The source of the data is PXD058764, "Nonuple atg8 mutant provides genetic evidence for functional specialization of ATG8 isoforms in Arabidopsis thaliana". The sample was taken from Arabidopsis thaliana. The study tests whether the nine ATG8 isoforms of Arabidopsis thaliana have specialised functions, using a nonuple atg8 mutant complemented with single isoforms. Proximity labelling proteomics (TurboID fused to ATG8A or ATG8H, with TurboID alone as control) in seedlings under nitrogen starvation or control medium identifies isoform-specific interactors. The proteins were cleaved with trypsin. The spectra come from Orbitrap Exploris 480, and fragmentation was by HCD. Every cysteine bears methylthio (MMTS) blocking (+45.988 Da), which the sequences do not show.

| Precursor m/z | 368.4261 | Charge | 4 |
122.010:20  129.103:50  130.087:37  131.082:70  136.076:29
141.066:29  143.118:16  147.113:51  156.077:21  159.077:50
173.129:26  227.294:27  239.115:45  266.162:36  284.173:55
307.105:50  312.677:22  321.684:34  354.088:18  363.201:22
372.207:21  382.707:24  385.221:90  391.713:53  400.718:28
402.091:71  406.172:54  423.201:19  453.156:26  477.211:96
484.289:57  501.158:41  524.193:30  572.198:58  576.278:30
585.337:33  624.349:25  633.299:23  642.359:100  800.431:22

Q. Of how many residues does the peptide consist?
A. Peptide length = 14 residues.

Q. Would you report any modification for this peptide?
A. No modification to report.

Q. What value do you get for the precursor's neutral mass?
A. 1469.675 Da, i.e. (m/z − 1.00728) × 4.

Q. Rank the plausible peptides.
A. CDHVAVGTGTVTHK [0.99]

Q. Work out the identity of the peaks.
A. y_6 = 642.36, y_3 = 385.22, b_3 = 402.09, int(GT-28) = 131.08, b_5 = 572.20, y_4 = 484.29, y_2 = 284.17, y_8-18^2+ = 391.71, y_1 = 147.11, y_1-18 = 129.10, int(GT) = 159.08, int(TH) = 239.12, b_4 = 501.16, y_1-17 = 130.09, y_2-18 = 266.16, y_6^2+ = 321.68, y_5 = 585.34, int(GT-18) = 141.07, y_8^2+ = 400.72, y_6-18 = 624.35, y_6-18^2+ = 312.68, y_8 = 800.43, y_7-18^2+ = 363.20, y_7^2+ = 372.21, a_1 = 122.01, int(DHVA) = 423.20

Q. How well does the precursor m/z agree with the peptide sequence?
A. Theoretical m/z = 368.4262, thus error = -0.2 ppm.

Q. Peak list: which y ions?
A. y1, y2, y3, y4, y5, y6, y7 and y8.

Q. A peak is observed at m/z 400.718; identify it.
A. Peak at m/z 400.718, assigned y_8^2+: the last 8 residues (GTGTVTHK), charge 2+.

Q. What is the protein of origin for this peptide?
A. Geranylgeranyl diphosphate reductase, chloroplastic (CHLP, Q9CA67), residues 271 to 284.